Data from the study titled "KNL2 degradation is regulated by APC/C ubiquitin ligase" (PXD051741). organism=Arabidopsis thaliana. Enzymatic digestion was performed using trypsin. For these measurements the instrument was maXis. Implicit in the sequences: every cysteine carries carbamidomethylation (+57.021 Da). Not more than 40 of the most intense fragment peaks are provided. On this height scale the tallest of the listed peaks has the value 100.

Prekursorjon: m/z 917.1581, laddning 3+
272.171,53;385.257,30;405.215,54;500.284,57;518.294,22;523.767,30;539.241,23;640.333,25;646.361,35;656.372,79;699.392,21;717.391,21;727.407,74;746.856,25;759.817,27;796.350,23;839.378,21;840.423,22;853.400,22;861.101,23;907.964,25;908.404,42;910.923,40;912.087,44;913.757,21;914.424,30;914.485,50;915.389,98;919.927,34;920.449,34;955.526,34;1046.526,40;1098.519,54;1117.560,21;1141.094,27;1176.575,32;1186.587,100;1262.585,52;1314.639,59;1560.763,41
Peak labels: y7^2+ (405.215); b7-H2O (640.333); y15^2+ (840.423)
Peptide matches:
#1 VASTIDAVLLSHPDTLHIGALPYAM[Oxidation]K [0.60]
#2 something unlisted [0.40]
Precursor neutral mass: 2748.452 Da
Likely interfering peptide: GFTVLQACEVAGVDIPR [z=2] - y2 (272.171); y3 (385.257); y4 (500.284); b5 (518.294); y6 (656.372); b7 (717.391); y7 (727.407); y9 (955.526); b11 (1176.575); y11 (1186.587); y12 (1314.639); b15 (1560.763)